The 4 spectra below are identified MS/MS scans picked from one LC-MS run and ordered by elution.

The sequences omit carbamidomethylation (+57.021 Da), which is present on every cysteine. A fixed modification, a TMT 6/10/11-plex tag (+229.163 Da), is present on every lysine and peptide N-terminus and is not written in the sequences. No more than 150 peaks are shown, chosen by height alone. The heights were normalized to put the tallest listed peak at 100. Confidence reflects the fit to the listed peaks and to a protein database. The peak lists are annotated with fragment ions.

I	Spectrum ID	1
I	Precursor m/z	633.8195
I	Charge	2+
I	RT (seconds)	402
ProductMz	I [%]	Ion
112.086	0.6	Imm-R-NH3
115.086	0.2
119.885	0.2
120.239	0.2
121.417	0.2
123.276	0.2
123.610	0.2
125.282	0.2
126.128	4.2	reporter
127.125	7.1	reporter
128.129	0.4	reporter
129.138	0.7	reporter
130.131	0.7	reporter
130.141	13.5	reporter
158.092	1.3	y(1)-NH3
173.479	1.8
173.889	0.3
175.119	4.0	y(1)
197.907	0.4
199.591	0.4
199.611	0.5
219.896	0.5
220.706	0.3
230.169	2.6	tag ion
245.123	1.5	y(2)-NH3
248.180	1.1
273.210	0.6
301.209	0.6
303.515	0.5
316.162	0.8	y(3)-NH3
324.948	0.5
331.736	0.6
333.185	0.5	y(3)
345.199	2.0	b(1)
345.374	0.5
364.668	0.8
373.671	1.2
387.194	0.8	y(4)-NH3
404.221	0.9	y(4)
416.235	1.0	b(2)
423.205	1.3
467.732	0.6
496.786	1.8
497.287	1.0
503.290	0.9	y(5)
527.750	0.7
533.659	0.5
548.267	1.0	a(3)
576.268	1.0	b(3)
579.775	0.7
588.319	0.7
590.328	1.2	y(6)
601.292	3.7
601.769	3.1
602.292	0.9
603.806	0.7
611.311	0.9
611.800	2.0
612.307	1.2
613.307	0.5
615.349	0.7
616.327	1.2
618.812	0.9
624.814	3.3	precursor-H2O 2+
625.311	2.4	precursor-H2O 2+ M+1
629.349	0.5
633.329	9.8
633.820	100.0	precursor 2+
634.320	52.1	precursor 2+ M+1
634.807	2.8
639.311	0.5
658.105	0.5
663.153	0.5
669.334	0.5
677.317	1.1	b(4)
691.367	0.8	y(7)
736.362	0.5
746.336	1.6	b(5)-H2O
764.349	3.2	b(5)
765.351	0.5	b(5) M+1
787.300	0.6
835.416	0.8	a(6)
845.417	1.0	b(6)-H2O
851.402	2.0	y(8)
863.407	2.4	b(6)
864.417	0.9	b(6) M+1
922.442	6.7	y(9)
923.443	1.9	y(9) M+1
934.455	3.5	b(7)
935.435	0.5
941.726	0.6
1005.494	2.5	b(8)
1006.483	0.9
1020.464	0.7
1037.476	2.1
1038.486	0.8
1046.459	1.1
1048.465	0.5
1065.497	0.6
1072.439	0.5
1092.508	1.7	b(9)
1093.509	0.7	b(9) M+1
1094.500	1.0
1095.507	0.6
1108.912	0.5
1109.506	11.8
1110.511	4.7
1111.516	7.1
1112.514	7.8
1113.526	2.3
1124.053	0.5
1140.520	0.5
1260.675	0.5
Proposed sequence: DACTSVAASR
Reliability: secure

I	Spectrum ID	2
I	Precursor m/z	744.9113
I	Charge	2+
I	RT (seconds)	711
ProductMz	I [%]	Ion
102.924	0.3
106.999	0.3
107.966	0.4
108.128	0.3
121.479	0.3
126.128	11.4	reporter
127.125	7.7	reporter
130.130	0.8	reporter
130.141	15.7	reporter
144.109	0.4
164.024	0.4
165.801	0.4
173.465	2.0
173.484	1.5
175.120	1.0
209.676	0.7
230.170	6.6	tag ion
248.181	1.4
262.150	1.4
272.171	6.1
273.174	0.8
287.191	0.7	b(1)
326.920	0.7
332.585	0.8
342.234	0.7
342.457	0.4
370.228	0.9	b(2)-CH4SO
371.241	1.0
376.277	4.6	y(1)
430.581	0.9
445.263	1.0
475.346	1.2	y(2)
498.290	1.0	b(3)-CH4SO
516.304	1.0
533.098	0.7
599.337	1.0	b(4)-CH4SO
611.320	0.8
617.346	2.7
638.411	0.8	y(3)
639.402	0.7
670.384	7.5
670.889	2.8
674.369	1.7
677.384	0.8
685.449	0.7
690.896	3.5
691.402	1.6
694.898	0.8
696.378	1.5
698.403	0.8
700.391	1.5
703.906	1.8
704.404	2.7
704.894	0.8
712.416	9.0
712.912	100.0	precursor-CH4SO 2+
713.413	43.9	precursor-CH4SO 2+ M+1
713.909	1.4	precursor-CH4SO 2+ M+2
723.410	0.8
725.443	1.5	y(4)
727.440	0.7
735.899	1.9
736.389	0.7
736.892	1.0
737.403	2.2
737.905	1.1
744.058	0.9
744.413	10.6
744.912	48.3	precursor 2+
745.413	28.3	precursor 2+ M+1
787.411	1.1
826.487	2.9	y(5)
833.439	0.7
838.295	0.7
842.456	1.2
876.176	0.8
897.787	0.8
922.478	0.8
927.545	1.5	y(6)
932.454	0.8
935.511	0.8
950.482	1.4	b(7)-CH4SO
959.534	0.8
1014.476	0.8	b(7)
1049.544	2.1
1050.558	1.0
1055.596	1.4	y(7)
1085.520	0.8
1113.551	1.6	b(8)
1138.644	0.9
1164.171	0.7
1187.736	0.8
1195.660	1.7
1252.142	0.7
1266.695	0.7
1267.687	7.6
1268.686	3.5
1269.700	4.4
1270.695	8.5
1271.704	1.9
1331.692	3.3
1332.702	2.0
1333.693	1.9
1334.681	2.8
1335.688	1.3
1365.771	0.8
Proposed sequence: GM[+15.9949]QTTSYVK
Reliability: probable

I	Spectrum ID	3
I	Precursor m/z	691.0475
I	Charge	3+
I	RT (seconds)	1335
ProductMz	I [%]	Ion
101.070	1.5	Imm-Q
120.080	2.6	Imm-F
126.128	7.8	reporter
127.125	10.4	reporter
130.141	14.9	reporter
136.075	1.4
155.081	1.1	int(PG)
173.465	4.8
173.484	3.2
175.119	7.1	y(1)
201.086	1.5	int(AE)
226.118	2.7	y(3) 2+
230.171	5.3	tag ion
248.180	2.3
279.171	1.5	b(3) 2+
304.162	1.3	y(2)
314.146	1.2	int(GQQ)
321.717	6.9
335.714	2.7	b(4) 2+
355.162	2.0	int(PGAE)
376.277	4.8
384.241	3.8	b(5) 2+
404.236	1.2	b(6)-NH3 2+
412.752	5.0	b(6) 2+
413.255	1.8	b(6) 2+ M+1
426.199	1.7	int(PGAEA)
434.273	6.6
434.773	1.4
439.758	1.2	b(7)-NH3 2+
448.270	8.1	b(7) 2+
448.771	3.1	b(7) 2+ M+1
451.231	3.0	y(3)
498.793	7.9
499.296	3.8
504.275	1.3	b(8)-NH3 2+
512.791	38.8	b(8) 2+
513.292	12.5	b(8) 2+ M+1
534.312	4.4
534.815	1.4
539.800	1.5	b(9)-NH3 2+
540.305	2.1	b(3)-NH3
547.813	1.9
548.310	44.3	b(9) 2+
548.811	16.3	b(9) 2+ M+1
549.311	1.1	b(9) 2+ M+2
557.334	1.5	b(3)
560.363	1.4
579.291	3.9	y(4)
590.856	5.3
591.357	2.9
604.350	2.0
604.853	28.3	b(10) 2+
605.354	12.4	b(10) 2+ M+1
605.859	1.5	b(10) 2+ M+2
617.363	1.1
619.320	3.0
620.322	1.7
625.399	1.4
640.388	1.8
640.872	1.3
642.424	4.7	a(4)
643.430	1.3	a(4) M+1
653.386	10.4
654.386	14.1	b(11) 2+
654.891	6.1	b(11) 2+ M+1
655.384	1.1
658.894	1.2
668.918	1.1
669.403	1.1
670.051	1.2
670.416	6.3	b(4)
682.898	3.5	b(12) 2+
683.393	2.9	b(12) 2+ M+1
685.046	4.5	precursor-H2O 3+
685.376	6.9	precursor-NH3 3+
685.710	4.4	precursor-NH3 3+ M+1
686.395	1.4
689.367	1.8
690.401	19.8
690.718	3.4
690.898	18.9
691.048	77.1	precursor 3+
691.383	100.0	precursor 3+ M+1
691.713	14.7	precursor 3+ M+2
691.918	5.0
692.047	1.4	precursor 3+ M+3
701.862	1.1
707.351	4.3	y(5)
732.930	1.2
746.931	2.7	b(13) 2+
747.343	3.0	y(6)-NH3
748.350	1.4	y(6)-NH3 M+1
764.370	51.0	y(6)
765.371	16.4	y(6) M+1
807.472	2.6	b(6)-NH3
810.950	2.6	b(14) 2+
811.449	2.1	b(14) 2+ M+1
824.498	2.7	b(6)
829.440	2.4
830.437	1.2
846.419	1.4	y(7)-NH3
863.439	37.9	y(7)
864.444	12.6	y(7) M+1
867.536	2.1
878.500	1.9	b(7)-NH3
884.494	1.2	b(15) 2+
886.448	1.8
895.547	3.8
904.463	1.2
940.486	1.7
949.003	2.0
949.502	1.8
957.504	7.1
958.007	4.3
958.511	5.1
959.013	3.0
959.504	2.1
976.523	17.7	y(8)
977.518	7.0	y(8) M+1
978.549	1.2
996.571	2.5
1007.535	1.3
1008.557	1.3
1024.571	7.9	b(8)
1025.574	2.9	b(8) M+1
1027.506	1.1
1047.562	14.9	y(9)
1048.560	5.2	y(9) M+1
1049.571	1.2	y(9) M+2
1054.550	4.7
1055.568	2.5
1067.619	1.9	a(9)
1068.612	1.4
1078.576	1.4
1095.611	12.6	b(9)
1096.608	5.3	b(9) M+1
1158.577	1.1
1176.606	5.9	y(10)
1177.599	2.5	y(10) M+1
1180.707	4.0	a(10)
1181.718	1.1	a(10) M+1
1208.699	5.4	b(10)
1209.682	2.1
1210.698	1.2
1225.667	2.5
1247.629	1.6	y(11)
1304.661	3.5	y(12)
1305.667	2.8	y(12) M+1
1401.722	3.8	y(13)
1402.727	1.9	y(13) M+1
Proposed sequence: RGNLPGAEALVGQQFER
Reliability: secure

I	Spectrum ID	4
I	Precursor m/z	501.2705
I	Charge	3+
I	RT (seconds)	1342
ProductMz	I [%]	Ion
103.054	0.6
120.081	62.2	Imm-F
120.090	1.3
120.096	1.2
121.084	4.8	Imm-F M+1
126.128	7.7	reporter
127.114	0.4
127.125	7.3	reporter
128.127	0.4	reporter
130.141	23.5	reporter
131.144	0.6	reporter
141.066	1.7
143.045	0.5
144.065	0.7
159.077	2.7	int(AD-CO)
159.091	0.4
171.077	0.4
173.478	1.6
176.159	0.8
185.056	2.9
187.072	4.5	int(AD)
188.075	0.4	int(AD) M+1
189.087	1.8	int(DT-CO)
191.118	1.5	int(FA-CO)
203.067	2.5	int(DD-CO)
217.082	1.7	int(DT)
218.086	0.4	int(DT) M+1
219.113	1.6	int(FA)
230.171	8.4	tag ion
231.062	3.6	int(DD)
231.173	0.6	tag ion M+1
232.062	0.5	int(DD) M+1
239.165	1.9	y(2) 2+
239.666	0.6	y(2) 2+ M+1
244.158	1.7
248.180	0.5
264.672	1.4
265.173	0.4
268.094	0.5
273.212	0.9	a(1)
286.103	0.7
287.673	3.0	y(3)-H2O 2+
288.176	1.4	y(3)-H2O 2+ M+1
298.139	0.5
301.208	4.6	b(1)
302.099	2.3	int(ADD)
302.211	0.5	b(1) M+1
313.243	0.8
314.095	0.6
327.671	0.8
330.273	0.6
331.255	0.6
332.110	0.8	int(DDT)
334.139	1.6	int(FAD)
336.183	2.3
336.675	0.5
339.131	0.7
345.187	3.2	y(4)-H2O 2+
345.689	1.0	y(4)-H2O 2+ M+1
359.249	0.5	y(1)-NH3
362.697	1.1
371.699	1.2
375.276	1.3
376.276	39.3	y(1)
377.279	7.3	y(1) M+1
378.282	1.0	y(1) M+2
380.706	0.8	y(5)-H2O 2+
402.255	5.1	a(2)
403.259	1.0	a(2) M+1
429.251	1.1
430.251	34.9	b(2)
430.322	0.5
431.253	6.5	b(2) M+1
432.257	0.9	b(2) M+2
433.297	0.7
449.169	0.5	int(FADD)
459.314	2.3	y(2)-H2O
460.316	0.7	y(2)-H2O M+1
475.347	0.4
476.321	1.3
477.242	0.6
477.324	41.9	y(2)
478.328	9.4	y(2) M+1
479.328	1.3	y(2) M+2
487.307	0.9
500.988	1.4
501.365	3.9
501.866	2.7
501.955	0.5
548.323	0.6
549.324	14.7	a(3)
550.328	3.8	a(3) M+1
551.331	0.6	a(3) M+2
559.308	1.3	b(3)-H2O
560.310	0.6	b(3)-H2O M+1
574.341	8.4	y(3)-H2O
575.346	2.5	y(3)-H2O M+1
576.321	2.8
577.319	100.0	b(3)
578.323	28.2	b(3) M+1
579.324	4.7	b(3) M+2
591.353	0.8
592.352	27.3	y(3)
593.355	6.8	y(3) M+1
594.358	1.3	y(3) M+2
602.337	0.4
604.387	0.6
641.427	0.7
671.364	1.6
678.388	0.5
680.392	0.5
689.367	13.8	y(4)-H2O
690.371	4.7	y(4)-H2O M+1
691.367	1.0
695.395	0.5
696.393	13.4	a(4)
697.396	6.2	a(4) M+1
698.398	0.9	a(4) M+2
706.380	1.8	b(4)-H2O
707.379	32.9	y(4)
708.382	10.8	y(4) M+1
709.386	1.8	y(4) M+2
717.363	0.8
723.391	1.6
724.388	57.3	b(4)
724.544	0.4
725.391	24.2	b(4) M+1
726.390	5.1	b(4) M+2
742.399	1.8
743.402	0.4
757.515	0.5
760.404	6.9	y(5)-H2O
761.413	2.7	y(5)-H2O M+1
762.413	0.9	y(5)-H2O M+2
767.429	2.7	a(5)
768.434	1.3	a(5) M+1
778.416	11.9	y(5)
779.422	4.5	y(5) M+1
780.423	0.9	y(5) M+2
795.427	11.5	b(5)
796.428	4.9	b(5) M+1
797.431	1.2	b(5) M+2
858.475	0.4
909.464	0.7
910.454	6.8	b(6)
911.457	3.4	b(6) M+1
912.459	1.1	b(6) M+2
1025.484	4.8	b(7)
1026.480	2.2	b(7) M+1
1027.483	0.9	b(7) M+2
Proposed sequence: AEFFADDTK
Reliability: secure

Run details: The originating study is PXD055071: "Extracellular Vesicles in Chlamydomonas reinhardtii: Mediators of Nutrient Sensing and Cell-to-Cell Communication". Species sampled: Chlamydomonas reinhardtii. Sample conditions: material: extracellular vesicles from culture medium. Proteolysis was carried out with trypsin. Mass spectrometer Orbitrap Fusion, fragmentation HCD.